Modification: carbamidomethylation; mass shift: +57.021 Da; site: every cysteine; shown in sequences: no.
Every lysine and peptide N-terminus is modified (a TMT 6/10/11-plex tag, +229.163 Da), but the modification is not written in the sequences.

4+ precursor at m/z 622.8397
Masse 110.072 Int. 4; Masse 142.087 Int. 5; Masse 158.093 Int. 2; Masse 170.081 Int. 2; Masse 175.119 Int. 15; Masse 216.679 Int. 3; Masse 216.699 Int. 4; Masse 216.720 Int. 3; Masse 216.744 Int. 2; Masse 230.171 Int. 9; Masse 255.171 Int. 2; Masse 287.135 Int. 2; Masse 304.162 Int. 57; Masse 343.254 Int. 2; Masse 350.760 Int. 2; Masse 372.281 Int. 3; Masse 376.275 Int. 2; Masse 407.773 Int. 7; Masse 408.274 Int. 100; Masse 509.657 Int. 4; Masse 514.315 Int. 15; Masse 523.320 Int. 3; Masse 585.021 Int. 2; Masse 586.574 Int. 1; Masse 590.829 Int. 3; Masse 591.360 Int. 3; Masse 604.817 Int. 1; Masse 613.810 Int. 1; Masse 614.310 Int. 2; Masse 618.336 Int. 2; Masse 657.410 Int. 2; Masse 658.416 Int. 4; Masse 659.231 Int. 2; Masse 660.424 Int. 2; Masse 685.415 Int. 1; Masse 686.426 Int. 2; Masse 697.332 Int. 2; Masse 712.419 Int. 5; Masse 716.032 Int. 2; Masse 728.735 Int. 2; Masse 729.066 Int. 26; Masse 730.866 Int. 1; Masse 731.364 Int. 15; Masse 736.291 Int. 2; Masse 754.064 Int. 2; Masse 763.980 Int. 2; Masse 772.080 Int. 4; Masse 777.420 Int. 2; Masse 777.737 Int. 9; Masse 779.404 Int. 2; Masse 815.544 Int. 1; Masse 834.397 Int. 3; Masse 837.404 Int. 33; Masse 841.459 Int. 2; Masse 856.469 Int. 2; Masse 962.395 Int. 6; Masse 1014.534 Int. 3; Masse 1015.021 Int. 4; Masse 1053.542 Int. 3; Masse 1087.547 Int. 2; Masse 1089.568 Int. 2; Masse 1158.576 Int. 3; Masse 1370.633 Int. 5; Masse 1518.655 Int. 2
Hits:
  IKDPDAAKPEDW[Oxidation]DER (prob. 70%)
Precursor neutral mass: 2487.330 Da
Fragment assignments:
158.093: y1-17
175.119: y1
230.171: tag ion
287.135: y2-17
304.162: y2
343.254: b1
350.760: b2^2
408.274: b3^2
509.657: b8^3
514.315: b5^2
585.021: b10^3
618.336: precursor-18^4
659.231: int PEDW[Oxidation]D
712.419: int PDAAK
716.032: y14^3
729.066: b13^3
731.364: y10^2
736.291: y5
763.980: b8^2
772.080: b14^3
815.544: b3
837.404: y12^2
962.395: y7

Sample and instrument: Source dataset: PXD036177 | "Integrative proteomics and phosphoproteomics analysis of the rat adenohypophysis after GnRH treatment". The biological material was derived from Rattus norvegicus. The sample: material: adenohypophysis; multiplexed conditions: negative control and GnRH (gonadorelin) treated. The peptides result from digestion with trypsin. Instrument and fragmentation method: Q Exactive HF, HCD.